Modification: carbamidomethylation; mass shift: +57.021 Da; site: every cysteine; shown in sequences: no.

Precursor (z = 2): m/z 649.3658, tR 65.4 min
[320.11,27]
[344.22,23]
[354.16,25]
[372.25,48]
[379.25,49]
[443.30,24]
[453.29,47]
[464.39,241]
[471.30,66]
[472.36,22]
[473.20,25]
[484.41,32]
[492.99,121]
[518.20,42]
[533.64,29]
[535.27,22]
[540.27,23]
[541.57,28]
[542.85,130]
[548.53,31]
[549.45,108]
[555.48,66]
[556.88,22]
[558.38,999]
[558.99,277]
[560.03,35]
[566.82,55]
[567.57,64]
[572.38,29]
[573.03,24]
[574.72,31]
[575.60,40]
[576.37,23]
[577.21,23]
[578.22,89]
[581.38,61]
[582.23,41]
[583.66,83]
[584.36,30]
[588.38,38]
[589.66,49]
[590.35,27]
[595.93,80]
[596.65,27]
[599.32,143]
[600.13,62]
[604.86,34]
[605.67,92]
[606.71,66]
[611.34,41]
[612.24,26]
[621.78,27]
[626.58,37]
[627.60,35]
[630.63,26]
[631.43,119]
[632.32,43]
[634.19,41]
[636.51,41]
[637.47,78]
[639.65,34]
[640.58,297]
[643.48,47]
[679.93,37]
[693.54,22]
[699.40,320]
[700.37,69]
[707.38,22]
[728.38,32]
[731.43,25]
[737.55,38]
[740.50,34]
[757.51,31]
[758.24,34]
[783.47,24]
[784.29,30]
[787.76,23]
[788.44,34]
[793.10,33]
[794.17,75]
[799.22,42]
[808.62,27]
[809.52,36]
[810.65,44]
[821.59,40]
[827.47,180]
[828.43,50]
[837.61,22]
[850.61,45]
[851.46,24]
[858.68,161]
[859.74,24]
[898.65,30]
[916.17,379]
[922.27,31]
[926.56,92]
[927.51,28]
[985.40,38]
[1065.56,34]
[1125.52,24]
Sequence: SGGGLVQPGGSLRL 99%
Share of listed intensity explained: 22%
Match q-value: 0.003
Neutral mass: 1296.717 Da
Residues the ladder does not order: S1-L5, P8-L14
Peak assignments:
| m/z | ion |
|---|---|
| 344.22 | a5 |
| 354.16 | b5-H2O |
| 372.25 | b5 |
| 443.30 | a6 |
| 453.29 | b6-H2O |
| 581.38 | b7-H2O |
| 599.32 | b7 |
| 600.13 | b7 isotope |
| 640.58 | precursor-H2O²⁺ |
| 699.40 | y7 |
| 700.37 | y7 isotope |
| 809.52 | y8-H2O |
| 827.47 | y8 |
| 828.43 | y8 isotope |
| 926.56 | y9 |
| 927.51 | y9 isotope |

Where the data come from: Sample species: Homo sapiens. The peptides result from digestion with chymotrypsin. Method used for fragmentation: CID. Fragment m/z values are accurate only to about 0.5.